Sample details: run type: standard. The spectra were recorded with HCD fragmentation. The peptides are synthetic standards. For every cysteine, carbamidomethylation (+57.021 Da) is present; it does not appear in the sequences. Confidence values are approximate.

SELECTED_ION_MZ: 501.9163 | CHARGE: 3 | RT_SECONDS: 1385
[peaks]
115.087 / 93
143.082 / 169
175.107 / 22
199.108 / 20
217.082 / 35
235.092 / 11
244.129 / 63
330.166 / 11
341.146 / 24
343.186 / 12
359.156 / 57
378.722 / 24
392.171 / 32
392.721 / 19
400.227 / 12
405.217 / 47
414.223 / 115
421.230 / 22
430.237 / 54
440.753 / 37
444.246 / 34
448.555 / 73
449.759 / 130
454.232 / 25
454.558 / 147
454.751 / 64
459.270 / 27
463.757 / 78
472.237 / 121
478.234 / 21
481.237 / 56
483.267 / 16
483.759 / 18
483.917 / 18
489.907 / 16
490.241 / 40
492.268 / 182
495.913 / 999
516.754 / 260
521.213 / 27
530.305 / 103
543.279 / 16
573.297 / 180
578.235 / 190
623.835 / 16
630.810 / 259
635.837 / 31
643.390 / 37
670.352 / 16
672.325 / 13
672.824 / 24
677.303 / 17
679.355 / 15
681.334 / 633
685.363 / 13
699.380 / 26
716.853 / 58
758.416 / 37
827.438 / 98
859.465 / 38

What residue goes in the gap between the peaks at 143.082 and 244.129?
The spacing comes out at 101.047. That corresponds to threonine (T), residue mass 101.048.

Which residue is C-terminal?
R, that is, arginine.

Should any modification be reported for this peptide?
The answer is no.

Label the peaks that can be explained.
392.171 [y3 +GCR], 521.213 [y4 +E], 578.235 [y5 +G], 677.303 [y6 +V], 481.237 [y8++ +RQ], 516.754 [y9++ +A], 573.297 [y10++ +I], 630.810 [y11++ +D], 681.334 [y12++ +T], 454.558 [y12+++], 716.853 [y13++ +A], 478.234 [y13+++], 143.082 [b2 +AA], 244.129 [b3 +T], 359.156 [b4 +D], 472.237 [b5 +I], 543.279 [b6 +A], 699.380 [b7 +R], 827.438 [b8 +Q], 414.223 [b8++], 463.757 [b9++ +V], 492.268 [b10++ +G], 672.325 [y12-H2O++], 672.824 [y12-NH3++], 341.146 [b4-H2O], 454.232 [b5-H2O], 405.217 [b8-H2O++], 454.751 [b9-H2O++], 483.267 [b10-H2O++], 483.759 [b10-NH3++], 115.087 [a2], 444.246 [a5], 495.913 [prec-H2O+++], 217.082 [internal-TD], 330.166 [internal-TDI]

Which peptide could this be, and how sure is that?
AATDIARQVGEGCR (99%)